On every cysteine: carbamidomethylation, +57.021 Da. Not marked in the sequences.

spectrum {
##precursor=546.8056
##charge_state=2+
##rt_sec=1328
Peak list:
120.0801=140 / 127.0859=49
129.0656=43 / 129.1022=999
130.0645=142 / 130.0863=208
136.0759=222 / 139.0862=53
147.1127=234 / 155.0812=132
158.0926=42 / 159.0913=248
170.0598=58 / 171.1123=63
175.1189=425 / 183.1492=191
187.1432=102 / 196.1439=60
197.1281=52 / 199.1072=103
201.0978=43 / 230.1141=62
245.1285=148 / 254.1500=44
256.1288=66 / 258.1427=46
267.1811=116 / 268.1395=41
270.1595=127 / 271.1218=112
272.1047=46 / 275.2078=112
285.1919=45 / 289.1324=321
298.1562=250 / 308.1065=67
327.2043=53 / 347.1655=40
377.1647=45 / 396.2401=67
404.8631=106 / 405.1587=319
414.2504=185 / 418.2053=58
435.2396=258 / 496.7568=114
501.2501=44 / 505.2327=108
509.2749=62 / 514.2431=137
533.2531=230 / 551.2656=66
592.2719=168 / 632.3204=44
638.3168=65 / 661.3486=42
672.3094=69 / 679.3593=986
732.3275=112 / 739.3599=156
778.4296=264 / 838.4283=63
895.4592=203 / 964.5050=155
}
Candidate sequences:
- KWVPFCKK 99%
Mods: only the fixed ones
Elemental formula: C53H81N13O10S
Theoretical neutral mass: 1091.5950 Da
Error: +1.5 ppm
Matched intensity: 49%
Observed mass: 1091.597 Da
Peak identities:
  120.0801 immonium F
  129.1022 y(1)-18
  130.0863 y(1)-17
  147.1127 y(1)
  159.0913 immonium W
  275.2078 y(2)
  298.1562 b(2)-17
  396.2401 b(3)-18
  405.1587 internal-PFC
  414.2504 b(3)
  435.2396 y(3)
  533.2531 internal-PFCK
  679.3593 y(5)
  778.4296 y(6)
  964.5050 y(7)

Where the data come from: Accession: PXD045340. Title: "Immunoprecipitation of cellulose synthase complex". Material from Arabidopsis thaliana was analysed. Experimental condition: material: seedlings; genotype: expressing LTi6b-GFP; treatment: control bait LTi6b-GFP; time: 10 days old; extract: GFP-Trap immunoprecipitation, on-bead trypsin digest. The protein sample was treated with trypsin for digestion. How were the spectra acquired? On Q Exactive, using HCD.